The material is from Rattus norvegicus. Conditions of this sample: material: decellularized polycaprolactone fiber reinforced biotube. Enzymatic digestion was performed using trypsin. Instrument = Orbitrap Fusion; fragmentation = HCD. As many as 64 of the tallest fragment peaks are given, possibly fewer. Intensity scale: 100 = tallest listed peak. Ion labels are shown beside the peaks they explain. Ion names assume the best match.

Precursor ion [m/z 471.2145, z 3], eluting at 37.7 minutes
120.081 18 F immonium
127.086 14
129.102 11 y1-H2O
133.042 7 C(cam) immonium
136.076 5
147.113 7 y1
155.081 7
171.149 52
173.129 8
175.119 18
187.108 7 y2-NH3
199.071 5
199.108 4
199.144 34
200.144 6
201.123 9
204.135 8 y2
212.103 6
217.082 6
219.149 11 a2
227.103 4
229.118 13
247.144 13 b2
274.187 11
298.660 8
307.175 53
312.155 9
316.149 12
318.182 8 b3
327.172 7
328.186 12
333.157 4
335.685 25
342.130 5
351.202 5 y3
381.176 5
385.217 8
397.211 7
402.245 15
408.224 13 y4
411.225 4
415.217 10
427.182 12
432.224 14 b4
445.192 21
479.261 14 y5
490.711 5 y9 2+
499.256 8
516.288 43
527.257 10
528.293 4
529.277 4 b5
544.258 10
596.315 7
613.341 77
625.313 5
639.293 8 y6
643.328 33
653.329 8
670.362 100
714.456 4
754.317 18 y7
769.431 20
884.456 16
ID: VFANPEDC(+57.02)AGFGK
ID confidence: 99%
Modified residues: carbamidomethylation on C8; Precursor error: -1.5 ppm; Cleavages seen: 11 of 12; Protein match: Microsomal glutathione S-transferase 1 (Mgst1, P08011); Position in protein: 43-55; Observed mass: 1410.622 Da
Likely interfering peptide: VVESLDVGPNQVR [z=3] - y1 175.119, b2 199.144, y2 274.187, b3 328.186, y3 402.245, b4 415.217, y4 516.288, y5 613.341, b6 643.328, y6 670.362, y7 769.431, y8 884.456